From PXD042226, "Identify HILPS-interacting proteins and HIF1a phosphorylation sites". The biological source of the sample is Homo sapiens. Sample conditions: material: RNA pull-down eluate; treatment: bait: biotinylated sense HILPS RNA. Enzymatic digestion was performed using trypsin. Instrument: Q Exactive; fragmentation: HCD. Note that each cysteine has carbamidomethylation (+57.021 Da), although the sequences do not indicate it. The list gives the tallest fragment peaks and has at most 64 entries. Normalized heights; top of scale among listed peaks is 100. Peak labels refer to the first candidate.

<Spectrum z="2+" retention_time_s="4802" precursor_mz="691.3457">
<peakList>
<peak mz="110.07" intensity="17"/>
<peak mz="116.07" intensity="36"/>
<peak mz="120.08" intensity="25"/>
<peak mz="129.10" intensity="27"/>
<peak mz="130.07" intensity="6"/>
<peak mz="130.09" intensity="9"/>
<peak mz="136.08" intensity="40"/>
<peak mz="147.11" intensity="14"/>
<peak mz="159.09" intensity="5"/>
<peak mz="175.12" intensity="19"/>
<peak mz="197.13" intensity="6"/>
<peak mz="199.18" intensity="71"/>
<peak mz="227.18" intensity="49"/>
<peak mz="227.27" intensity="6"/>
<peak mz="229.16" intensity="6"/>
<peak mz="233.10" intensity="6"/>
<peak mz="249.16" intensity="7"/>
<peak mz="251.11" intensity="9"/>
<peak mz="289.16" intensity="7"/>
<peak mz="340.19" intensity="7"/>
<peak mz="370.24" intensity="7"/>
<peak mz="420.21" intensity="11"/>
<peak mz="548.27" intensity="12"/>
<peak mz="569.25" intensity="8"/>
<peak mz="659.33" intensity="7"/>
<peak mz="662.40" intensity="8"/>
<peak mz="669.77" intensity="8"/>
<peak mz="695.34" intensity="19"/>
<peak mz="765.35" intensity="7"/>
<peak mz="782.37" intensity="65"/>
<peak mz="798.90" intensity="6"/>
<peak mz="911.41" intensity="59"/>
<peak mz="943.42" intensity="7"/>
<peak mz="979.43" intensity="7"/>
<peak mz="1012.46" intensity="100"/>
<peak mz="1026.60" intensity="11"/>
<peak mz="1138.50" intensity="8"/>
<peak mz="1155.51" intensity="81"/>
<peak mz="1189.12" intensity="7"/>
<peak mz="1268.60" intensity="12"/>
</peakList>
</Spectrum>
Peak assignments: 120.08 = imm(F), 175.12 = y1, 199.18 = a2, 227.18 = b2, 289.16 = y2, 370.24 = b3, 420.21 = y3, 548.27 = y4, 569.25 = y9-H2O^2+, 695.34 = y5, 765.35 = y6-NH3, 782.37 = y6, 911.41 = y7, 1012.46 = y8, 1138.50 = y9-NH3, 1155.51 = y9, 1268.60 = y10
Candidates, best first:
* LLE[Methyl]TESFQMNR (90%)
Elemental formula: C59H96N16O20S
Calculated mass: 1380.6708 Da
Explained intensity: 68%
Bond coverage: 10 of 10
Protein match: Acetyl-CoA carboxylase 1 (ACACA, Q13085)
Species: Homo sapiens
Neutral mass: 1380.677 Da